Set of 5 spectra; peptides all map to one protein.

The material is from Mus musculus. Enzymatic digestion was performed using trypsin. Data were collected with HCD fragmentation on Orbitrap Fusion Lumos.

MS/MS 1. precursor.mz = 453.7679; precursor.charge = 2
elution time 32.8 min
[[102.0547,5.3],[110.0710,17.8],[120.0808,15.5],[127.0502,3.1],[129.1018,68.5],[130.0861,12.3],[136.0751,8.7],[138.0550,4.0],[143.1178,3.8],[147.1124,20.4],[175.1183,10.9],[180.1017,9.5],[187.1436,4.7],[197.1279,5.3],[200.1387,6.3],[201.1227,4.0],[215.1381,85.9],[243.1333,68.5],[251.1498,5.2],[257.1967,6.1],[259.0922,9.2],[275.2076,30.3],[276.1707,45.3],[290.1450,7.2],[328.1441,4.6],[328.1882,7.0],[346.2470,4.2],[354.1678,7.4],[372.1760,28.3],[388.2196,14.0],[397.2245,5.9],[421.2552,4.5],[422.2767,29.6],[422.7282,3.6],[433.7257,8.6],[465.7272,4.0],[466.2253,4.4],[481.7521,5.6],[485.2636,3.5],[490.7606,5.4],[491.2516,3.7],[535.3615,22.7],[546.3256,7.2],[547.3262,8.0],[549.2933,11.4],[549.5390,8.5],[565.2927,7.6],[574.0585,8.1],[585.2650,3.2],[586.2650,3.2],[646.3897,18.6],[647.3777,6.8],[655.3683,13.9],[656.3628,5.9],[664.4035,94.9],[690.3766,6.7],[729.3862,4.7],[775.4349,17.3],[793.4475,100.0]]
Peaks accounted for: 147.1124 y1 +K, 275.2076 y2 +K, 422.2767 y3 +F, 535.3615 y4 +I, 664.4035 y5 +E, 793.4475 y6 +E, 397.2245 y6^2, 243.1333 b2 +IE, 372.1760 b3 +E, 485.2636 b4 +I, 129.1018 y1-H2O, 130.0861 y1-NH3, 257.1967 y2-H2O, 646.3897 y5-H2O, 647.3777 y5-NH3, 775.4349 y6-H2O, 388.2196 y6-H2O^2, 354.1678 b3-H2O, 215.1381 a2, 259.0922 int. EE, 276.1707 int. FK, 102.0547 immonium E, 120.0808 immonium F
Candidate sequences: {"IEEIFKK": "confident, 99%"}

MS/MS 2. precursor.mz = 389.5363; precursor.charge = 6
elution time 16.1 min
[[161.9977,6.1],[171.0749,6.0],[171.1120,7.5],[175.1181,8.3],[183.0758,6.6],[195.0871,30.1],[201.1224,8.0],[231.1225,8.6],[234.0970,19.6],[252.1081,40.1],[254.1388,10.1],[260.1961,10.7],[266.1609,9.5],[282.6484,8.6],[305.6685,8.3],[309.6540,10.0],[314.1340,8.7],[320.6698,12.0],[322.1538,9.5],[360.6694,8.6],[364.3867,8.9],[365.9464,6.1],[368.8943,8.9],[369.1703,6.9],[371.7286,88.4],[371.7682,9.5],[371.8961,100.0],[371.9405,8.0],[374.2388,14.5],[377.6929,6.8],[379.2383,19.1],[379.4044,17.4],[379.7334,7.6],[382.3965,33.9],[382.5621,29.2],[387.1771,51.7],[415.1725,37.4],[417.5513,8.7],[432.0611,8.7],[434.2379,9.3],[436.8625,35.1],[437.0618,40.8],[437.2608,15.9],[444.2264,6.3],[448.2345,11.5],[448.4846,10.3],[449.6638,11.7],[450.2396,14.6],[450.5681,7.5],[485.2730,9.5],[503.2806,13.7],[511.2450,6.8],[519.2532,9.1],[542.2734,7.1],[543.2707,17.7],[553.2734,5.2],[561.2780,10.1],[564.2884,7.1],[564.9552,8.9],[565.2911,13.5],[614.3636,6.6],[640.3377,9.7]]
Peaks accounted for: 260.1961 y2 +LK, 374.2388 y3 +N, 503.2806 y4 +E, 640.3377 y5 +H, 377.6929 y6^2 +N, 434.2379 y7^2 +L, 542.2734 y9^2 +TD, 450.2396 y11^3 +HK, 195.0871 b2 +HG, 252.1081 b3 +G, 415.1725 b4 +Y, 543.2707 b5 +K, 320.6698 b6^2 +P, 561.2780 b10^2, 564.9552 b15^3, 485.2730 y4-H2O, 234.0970 b3-H2O, 387.1771 a4, 314.1340 int. PTD, 565.2911 b15^3 M+1
Candidate sequences: {"HGGYKPTDKHKTDLNHENLK": "confident, 99%"}

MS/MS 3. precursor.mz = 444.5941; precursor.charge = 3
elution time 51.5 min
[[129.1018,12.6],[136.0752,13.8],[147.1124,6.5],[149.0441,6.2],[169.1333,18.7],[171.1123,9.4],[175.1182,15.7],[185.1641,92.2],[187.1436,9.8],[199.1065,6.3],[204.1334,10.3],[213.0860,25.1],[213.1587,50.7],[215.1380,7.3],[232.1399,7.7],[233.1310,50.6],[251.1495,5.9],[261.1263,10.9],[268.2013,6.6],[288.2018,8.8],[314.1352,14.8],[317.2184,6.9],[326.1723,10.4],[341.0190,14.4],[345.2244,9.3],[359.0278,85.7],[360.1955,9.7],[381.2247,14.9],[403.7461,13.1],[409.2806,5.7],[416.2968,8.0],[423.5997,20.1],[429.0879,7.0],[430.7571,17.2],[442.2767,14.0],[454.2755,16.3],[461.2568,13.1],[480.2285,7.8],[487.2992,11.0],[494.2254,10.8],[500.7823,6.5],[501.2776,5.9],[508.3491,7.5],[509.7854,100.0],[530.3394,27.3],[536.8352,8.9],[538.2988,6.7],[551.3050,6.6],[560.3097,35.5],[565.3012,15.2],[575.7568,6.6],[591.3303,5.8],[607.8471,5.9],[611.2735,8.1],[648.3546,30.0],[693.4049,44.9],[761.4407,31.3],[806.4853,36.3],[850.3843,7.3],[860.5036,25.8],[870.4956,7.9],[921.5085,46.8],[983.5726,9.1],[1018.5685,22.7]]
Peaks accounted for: 175.1182 y1 +R, 288.2018 y2 +L, 416.2968 y3 +K, 530.3394 y4 +N, 693.4049 y5 +Y, 806.4853 y6 +L, 403.7461 y6^2, 921.5085 y7 +D, 461.2568 y7^2, 1018.5685 y8 +P, 509.7854 y8^2, 560.3097 y9^2 +T, 213.1587 b2 +VL, 500.7823 y8-H2O^2, 501.2776 y8-NH3^2, 551.3050 y9-H2O^2, 607.8471 y10-H2O^2, 185.1641 a2, 171.1123 int. TP-CO, 187.1436 int. LT-CO, 199.1065 int. TP, 213.0860 int. PD, 215.1380 int. LT, 314.1352 int. TPD, 326.1723 int. PDL, 136.0752 immonium Y
Candidate sequences: {"VLTPDLYNKLR": "confident, 99%"}

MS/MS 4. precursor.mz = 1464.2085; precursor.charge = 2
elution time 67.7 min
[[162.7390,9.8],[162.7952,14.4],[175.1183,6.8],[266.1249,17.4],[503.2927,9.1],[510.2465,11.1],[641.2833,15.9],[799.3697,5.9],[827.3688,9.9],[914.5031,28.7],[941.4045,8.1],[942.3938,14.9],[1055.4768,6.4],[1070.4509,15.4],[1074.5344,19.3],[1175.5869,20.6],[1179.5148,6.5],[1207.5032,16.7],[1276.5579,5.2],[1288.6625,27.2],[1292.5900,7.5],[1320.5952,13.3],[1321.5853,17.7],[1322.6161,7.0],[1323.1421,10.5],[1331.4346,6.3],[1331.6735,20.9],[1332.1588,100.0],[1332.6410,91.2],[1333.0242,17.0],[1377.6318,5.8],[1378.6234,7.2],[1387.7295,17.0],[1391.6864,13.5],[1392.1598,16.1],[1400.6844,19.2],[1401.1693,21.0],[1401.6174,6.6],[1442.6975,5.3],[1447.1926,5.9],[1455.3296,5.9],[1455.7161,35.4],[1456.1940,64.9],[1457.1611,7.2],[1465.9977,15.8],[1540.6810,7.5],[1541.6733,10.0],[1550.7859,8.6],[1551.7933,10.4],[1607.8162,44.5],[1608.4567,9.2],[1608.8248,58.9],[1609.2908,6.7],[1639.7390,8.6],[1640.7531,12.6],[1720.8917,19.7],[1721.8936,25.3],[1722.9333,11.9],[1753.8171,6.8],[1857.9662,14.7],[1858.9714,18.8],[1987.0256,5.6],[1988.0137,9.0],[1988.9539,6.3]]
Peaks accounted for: 175.1183 y1 +R, 503.2927 y5, 914.5031 y9, 1074.5344 y10 +C[Carbamidomethyl], 1175.5869 y11 +T, 1288.6625 y12 +L, 1387.7295 y13 +V, 1550.7859 y14 +Y, 1607.8162 y15 +G, 1720.8917 y16 +L, 1857.9662 y17 +H, 1987.0256 y18 +E, 266.1249 b3 +AGH, 510.2465 b5 +PF, 641.2833 b6 +M, 827.3688 b7 +W, 941.4045 b8 +N, 1070.4509 b9 +E, 1207.5032 b10 +H, 1320.5952 b11 +L, 1377.6318 b12 +G, 1540.6810 b13 +Y, 1639.7390 b14 +V, 1323.1421 y23-NH3^2, 1391.6864 y24-NH3^2, 799.3697 a7, 1179.5148 a10, 1292.5900 a11, 1455.7161 p-NH3^2, 1378.6234 b12 M+1, 1541.6733 b13 M+1, 1551.7933 y14 M+1, 1608.8248 y15 M+1, 1640.7531 b14 M+1, 1721.8936 y16 M+1, 1858.9714 y17 M+1, 1988.0137 y18 M+1
Candidate sequences: {"AGHPFMWNEHLGYVLTC[Carbamidomethyl]PSNLGTGLR": "confident, 99%"}

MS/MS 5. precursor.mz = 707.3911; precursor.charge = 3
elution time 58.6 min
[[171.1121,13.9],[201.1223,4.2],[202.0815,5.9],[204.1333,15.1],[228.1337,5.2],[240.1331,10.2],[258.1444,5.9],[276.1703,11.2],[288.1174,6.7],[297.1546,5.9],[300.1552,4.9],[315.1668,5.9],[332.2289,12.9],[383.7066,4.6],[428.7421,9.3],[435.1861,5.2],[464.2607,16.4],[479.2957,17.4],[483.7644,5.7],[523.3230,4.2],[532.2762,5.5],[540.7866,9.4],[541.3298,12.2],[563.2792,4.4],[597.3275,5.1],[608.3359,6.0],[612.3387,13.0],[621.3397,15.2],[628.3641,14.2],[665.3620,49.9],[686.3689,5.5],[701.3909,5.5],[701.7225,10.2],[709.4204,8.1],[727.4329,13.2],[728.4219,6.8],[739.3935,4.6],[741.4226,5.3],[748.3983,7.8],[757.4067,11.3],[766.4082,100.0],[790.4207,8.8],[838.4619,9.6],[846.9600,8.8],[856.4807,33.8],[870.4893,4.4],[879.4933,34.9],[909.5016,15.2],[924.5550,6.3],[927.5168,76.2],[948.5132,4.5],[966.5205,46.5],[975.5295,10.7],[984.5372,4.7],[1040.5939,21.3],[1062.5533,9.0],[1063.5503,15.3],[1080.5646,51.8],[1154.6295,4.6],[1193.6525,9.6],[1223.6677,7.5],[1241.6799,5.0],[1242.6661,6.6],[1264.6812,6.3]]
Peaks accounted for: 204.1333 y2 +GK, 332.2289 y3 +K, 479.2957 y4 +F, 608.3359 y5 +E, 665.3620 y6 +G, 766.4082 y7 +T, 383.7066 y7^2, 879.4933 y8 +L, 966.5205 y9 +S, 483.7644 y9^2, 1080.5646 y10 +N, 540.7866 y10^2, 1193.6525 y11 +L, 597.3275 y11^2, 1264.6812 y12 +A, 790.4207 y15^2 +SVE, 846.9600 y16^2 +L, 975.5295 y18^2 +EK, 171.1121 b2 +AV, 300.1552 b3 +E, 541.3298 b5 +KL, 628.3641 b6 +S, 727.4329 b7 +V, 856.4807 b8 +E, 428.7421 b8^2, 927.5168 b9 +A, 464.2607 b9^2, 1040.5939 b10 +L, 1154.6295 b11 +N, 1241.6799 b12 +S, 621.3397 b12^2, 748.3983 y7-H2O, 948.5132 y9-H2O, 1062.5533 y10-H2O, 1063.5503 y10-NH3, 532.2762 y10-NH3^2, 523.3230 b5-H2O, 709.4204 b7-H2O, 838.4619 b8-H2O, 909.5016 b9-H2O, 1223.6677 b12-H2O, 612.3387 b12-H2O^2, 701.3909 p-H2O^3, 701.7225 p-NH3^3, 201.1223 int. LS, 202.0815 int. NS, 228.1337 int. LN, 240.1331 int. EK-H2O, 258.1444 int. EK, 276.1703 int. FK, 288.1174 int. TGE, 297.1546 int. LNS-H2O, 315.1668 int. LNS, 435.1861 int. TGEF
Candidate sequences: {"AVEKLSVEALNSLTGEFKGK": "confident, 99%"}

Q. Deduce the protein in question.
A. Creatine kinase M-type (Ckm, P07310).

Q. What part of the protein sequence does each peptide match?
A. VLTPDLYNKLR (33-43), HGGYKPTDKHKTDLNHENLK (97-116), AVEKLSVEALNSLTGEFKGK (153-172), IEEIFKK (260-266), AGHPFMWNEHLGYVLTCPSNLGTGLR (267-292).

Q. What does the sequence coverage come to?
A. 84 out of 381 residues (22%).